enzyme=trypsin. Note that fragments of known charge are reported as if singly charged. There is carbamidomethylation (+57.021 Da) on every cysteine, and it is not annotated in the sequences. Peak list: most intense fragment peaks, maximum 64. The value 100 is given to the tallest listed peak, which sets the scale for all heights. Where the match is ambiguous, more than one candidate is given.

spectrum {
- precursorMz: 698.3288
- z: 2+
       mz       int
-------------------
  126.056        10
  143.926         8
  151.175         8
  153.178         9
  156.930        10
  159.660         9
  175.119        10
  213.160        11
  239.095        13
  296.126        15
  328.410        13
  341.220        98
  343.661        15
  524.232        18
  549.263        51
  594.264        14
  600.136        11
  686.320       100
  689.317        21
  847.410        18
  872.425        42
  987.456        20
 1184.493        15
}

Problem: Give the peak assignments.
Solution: 175.119 [y1 +R] | 549.263 [y5] | 686.320 [y6 +H] | 343.661 [y6^2] | 872.425 [y8 +SV] | 987.456 [y9 +D] | 296.126 [b3 +[Gln->pyro-Glu]-QPS] | 524.232 [b5 +LD] | 847.410 [b8 +SVH] | 689.317 [precursor-18^2]

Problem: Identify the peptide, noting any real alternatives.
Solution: [Gln->pyro-Glu]-QPSLDSVHSEASR
Reliability: 99%

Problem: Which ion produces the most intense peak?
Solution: The ion y6 accounts for m/z 686.320: the last 6 residues (HSEASR), charge 1+.